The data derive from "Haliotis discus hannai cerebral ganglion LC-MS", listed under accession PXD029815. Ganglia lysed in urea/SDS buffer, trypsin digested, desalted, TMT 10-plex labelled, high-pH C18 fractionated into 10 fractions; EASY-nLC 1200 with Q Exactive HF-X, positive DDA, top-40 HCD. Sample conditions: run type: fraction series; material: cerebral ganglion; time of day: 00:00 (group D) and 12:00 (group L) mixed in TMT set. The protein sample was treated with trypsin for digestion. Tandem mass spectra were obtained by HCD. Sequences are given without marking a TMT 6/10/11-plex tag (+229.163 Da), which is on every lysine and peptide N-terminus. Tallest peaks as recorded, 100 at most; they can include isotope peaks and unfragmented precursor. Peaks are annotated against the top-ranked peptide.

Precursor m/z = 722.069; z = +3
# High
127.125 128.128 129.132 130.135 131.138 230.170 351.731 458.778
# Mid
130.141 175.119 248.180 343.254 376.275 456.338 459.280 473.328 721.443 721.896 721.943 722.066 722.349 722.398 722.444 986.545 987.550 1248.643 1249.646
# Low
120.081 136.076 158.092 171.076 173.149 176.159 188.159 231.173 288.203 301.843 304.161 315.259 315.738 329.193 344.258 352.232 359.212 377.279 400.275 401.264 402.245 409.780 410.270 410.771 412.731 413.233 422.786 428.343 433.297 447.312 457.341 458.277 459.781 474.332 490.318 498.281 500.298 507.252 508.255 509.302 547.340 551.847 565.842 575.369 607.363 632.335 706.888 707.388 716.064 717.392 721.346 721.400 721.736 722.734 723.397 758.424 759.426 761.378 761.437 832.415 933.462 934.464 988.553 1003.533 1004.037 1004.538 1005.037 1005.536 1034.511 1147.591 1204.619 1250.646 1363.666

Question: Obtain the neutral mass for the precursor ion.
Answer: The neutral mass is 2163.185 Da, from (m/z − 1.00728) × 3.

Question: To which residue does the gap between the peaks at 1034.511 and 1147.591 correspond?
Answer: For a gap of 113.080, the match is leucine or isoleucine (L/I), with residue mass 113.084.

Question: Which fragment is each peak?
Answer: 175.119 y1 +R; 288.203 y2 +L; 402.245 y3 +N; 632.335 y5 +TE; 761.378 y6 +E; 832.415 y7 +A; 933.462 y8 +T; 1034.511 y9 +T; 1147.591 y10 +L; 1248.643 y11 +T; 1363.666 y12 +N(deam); 351.731 b2++ +KD; 401.264 b3++ +V; 458.778 b4++ +N(deam); 509.302 b5++ +T; 565.842 b6++ +L; 158.092 y1-NH3; 500.298 b5-H2O++; 607.363 b7-H2O++; 758.424 b10-NH3++; 716.064 precursor-H2O+++; 722.066 precursor+++; 230.170 intact tag; 127.125 tag reporter; 128.128 tag reporter; 129.132 tag reporter; 130.135 tag reporter; 130.141 tag reporter; 131.138 tag reporter; 231.173 intact tag isotope; 352.232 b2++ isotope; 459.280 b4++ isotope; 459.781 b4++ 2nd isotope; 722.398 precursor+++ isotope; 722.734 precursor+++ 2nd isotope; 934.464 y8 isotope; 1249.646 y11 isotope; 1250.646 y11 2nd isotope

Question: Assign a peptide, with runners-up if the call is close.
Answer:
1. KDVN(deam)TLTTAETENLR, 99%

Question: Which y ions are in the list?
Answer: y1, y2, y3, y5, y6, y7, y8, y9, y10, y11 and y12.

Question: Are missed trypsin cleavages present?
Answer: n = 1; after K1.

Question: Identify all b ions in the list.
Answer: b2, b3, b4, b5 and b6.

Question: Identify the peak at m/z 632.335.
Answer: It is y5 at m/z 632.335: the last 5 residues (TENLR), charge 1+.